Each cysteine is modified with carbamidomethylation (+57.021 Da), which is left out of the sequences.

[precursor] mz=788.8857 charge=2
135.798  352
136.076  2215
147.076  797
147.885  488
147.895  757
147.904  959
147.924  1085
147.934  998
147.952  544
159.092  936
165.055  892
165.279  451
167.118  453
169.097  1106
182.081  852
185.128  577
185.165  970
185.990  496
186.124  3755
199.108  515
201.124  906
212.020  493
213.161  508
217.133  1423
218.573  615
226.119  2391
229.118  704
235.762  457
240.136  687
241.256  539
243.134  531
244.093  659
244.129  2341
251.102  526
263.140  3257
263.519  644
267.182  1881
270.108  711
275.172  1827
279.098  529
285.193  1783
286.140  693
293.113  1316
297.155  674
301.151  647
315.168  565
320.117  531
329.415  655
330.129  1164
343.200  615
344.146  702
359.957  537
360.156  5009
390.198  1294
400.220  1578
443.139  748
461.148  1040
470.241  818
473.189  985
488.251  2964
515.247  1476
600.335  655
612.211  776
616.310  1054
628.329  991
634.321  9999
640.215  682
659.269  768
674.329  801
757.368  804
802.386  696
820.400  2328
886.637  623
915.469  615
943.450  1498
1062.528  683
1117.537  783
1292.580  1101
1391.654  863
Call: GKVDDIEWPFDKQ (0.99)
Elemental formula: C72H105N17O23 | Theoretical neutral mass: 1575.7569 Da | Mass error: -0.0 ppm | Bond coverage: 10 of 12 | Protein's organism: Caenorhabditis elegans | Cleavage: one end was not made by the enzyme
Interpreted peaks: 147.076: y1+ | 275.172: y2+ | 390.198: y3+ | 634.321: y5+ | 820.400: y6+ | 1062.528: y8+ | 1292.580: y10+ | 1391.654: y11+ | 186.124: b2+ | 285.193: b3+ | 400.220: b4+ | 515.247: b5+ | 628.329: b6+ | 757.368: b7+ | 943.450: b8+ | 616.310: y5-H2O+ | 802.386: y6-H2O+ | 169.097: b2-NH3+ | 267.182: b3-H2O+ | 600.335: a6+ | 330.129: internal-VDD | 343.200: internal-KVD | 344.146: internal-DDI | 360.156: internal-PFD | 473.189: internal-DDIE | 488.251: internal-PFDK | 159.092: imm(W)

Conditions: Source species: Caenorhabditis elegans. Digest: chymotrypsin.